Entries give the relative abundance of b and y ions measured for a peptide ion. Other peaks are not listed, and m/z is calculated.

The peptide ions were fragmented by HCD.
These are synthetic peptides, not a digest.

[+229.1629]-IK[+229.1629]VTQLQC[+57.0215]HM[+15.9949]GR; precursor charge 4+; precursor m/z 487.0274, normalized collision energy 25
175.119 8 y(1)
232.140 8 y(2)
258.621 8 y(4) 2+
338.636 8 y(5) 2+
379.176 12 y(3)
400.294 17 b(3) 2+
450.818 21 b(4) 2+
459.208 4 y(7) 2+
514.847 100 b(5) 2+
516.235 21 y(4)
522.978 8 b(9) 3+
571.389 54 b(6) 2+
571.990 8 b(10) 3+
635.418 29 b(7) 2+
676.265 33 y(5)
715.434 12 b(8) 2+
804.324 8 y(6)

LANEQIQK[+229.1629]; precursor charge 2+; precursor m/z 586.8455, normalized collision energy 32
185.128 9 b(2)
299.171 18 b(3)
376.276 42 y(1)
428.214 12 b(4)
504.334 100 y(2)
556.273 11 b(5)
617.418 70 y(3)
669.357 5 b(6)
745.477 32 y(4)
874.520 14 y(5)
988.562 6 y(6)

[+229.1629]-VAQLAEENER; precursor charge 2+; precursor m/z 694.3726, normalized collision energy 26
175.119 76 y(1)
304.162 31 y(2)
329.239 92 b(1)
400.276 38 b(2)
418.204 38 y(3)
528.334 43 b(3)
547.247 47 y(4)
641.418 44 b(4)
676.290 8 y(5)
712.456 38 b(5)
747.327 29 y(6)
841.498 63 b(6)
860.411 27 y(7)
970.541 46 b(7)
988.469 25 y(8)
1059.506 100 y(9)
1084.584 14 b(8)
1213.626 42 b(9)

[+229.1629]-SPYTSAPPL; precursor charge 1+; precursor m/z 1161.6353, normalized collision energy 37
229.155 79 y(2)
317.202 96 b(1)
326.207 76 y(3)
414.255 4 b(2)
577.318 35 b(3)
678.366 63 b(4)
765.398 100 b(5)
836.435 36 b(6)
933.488 1 b(7)

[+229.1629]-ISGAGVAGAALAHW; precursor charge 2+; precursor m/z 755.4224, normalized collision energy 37
205.097 8 y(1)
342.156 100 y(2)
343.254 22 b(1)
413.193 19 y(3)
430.286 10 b(2)
487.308 7 b(3)
526.277 4 y(4)
558.345 12 b(4)
597.314 3 y(5)
615.366 26 b(5)
653.377 5 b(13) 2+
668.352 1 y(6)
714.435 34 b(6)
725.373 2 y(7)
785.472 21 b(7)
796.410 1 y(8)
842.493 22 b(8)
913.530 31 b(9)
952.500 1 y(10)
984.568 50 b(10)
1097.652 27 b(11)
1167.591 2 y(13)
1168.689 22 b(12)

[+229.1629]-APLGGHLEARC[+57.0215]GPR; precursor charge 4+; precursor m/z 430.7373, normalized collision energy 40
175.119 8 y(1)
272.172 3 y(2)
301.207 100 b(1)
329.193 6 y(3)
358.685 15 y(6) 2+
365.854 4 y(9) 3+
381.727 2 b(6) 2+
398.260 6 b(2)
423.206 7 y(7) 2+
479.748 21 y(8) 2+
489.224 8 y(4)
511.344 5 b(3)
548.277 3 y(9) 2+
568.366 9 b(4)
576.788 3 y(10) 2+
605.299 11 y(11) 2+
625.387 14 b(5)
661.841 3 y(12) 2+
716.362 1 y(6)

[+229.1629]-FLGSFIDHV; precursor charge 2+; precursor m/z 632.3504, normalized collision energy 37
255.145 81 y(2)
370.172 25 y(3)
377.239 36 b(1)
483.256 3 y(4)
490.323 24 b(2)
547.344 19 b(3)
573.811 22 b(8) 2+
630.325 2 y(5)
634.376 59 b(4)
774.378 2 y(7)
781.445 70 b(5)
887.462 1 y(8)
894.529 20 b(6)
1009.556 100 b(7)

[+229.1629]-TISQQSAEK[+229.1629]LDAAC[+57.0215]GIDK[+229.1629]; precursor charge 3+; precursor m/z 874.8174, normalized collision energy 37
331.218 38 b(1)
376.276 100 y(1)
444.302 23 b(2)
491.303 23 y(2)
531.334 15 b(3)
604.387 8 y(3)
659.393 15 b(4)
661.408 19 y(4)
716.414 23 b(9) 2+
772.956 12 b(10) 2+
774.945 12 y(10) 2+
787.451 19 b(5)
821.439 27 y(5)
830.470 81 b(11) 2+
839.466 8 y(11) 2+
865.988 23 b(12) 2+
874.984 85 y(12) 2+
892.476 15 y(6)
901.507 12 b(13) 2+
918.500 8 y(13) 2+
963.513 42 y(7)
981.522 4 b(14) 2+
982.530 4 y(14) 2+
1010.033 8 b(15) 2+
1046.559 8 y(15) 2+
1074.563 8 b(8)
1078.540 8 y(8)
1090.075 12 y(16) 2+
1124.088 12 b(17) 2+

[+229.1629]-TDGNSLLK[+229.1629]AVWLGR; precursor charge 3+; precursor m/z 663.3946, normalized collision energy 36
175.119 67 y(1)
232.140 16 y(2)
331.218 18 b(1)
345.224 13 y(3)
446.245 64 b(2)
503.266 5 b(3)
529.837 14 y(7) 2+
531.304 27 y(4)
586.379 19 y(8) 2+
617.309 18 b(4)
630.372 26 y(5)
642.921 10 y(9) 2+
644.387 67 b(8) 2+
679.906 80 b(9) 2+
686.437 11 y(10) 2+
701.409 30 y(6)
704.341 31 b(5)
729.440 100 b(10) 2+
743.459 7 y(11) 2+
771.970 96 y(12) 2+
817.425 23 b(6)
822.480 46 b(11) 2+
829.483 31 y(13) 2+
879.022 20 b(12) 2+
907.532 59 b(13) 2+
930.509 18 b(7)
1058.667 15 y(7)
1171.751 13 y(8)
1284.835 2 y(9)
1371.867 2 y(10)
1657.959 4 y(13)